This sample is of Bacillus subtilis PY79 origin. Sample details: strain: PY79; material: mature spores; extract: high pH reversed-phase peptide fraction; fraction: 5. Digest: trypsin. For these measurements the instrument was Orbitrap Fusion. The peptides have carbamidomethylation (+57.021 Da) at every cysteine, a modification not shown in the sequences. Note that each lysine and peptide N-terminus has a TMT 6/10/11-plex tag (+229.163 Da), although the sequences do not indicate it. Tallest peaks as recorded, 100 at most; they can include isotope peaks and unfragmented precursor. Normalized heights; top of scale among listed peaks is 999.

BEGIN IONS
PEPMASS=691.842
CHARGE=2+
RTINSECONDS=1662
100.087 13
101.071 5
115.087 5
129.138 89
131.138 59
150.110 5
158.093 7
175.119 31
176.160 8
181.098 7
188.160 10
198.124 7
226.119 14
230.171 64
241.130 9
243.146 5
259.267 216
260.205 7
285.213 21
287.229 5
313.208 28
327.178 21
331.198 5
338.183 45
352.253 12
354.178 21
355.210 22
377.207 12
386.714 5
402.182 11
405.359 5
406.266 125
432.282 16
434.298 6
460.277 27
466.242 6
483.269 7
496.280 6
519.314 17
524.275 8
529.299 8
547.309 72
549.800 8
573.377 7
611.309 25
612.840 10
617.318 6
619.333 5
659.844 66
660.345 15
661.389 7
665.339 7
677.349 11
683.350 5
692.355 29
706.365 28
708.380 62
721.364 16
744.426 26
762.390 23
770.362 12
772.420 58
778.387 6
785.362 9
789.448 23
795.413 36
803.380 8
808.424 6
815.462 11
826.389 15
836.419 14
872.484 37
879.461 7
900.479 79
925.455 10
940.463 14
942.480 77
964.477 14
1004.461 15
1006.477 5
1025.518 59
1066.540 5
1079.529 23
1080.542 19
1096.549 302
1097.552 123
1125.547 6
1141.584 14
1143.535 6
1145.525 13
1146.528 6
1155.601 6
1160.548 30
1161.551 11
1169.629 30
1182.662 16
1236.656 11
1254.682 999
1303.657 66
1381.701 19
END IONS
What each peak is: 175.12 = y1+ +R; 1006.48 = y8+; 377.21 = b1+ +M(ox); 524.28 = b2+ +F; 611.31 = b3+ +S; 836.42 = b5+ +PQ; 964.48 = b6+ +Q; 158.09 = y1-NH3+; 355.21 = y3-CH4SO+; 402.18 = y3-NH3+; 483.27 = y4-CH4SO+; 708.38 = y6-CH4SO+; 795.41 = y7-CH4SO+; 942.48 = y8-CH4SO+; 460.28 = b2-CH4SO+; 547.31 = b3-CH4SO+; 772.42 = b5-CH4SO+; 900.48 = b6-CH4SO+; 496.28 = a2+; 808.42 = a5+; 659.84 = precursor-CH4SO++; 101.07 = immonium Q; 230.17 = cleaved tag; 129.14 = tag reporter; 131.14 = tag reporter; 660.35 = precursor-CH4SO++ isotope
Ranking:
- M(ox)FSPQQPM(ox)R - probable, 90%
Elemental formula: C56[13C]4H96N15[15N]O17S2
Theoretical neutral mass: 1381.6685 Da
Explained intensity: 24%
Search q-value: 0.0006
Organism: Bacillus subtilis
Precursor neutral mass: 1381.669 Da
Order not shown by the fragments: P4-Q5, P7-M8